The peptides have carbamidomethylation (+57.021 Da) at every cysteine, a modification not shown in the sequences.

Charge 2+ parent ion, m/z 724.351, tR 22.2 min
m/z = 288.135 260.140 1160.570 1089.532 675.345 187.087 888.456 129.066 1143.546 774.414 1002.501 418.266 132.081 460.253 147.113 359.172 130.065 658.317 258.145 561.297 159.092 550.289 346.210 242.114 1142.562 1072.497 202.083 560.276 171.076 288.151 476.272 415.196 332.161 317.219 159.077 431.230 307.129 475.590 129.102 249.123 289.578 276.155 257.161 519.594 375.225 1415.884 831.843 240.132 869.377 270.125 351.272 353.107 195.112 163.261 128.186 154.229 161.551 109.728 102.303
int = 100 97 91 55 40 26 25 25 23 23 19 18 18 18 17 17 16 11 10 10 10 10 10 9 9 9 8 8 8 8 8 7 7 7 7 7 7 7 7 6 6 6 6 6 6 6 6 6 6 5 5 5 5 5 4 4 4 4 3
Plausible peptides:
1) TWASNNVNTNAQK 0.99
Mods: none
Elemental formula: C60H94N20O22
Explained intensity: 69%
Bonds covered: 10 of 12
Termini: one end was not made by the enzyme
Annotated peaks:
129.10  y1-H2O
147.11  y1
159.08  AS internal
159.09  Imm-W
202.08  SN internal
257.16  y2-H2O
258.15  y2-NH3
260.14  a2
270.13  b2-H2O
288.14  b2
346.21  y3
359.17  b3
415.20  SNNV internal
460.25  y4
561.30  y5
658.32  y6-NH3
675.35  y6
774.41  y7
888.46  y8
1002.50  y9
1072.50  y10-NH3
1089.53  y10
1142.56  y11-H2O
1143.55  y11-NH3
1160.57  y11

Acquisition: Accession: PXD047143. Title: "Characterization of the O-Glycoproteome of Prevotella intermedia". Origin (species): Prevotella intermedia ATCC 25611 = DSM 20706. Sample conditions: strain: ATCC 25611. For digestion, trypsin was used. These spectra were measured on Orbitrap Fusion Lumos.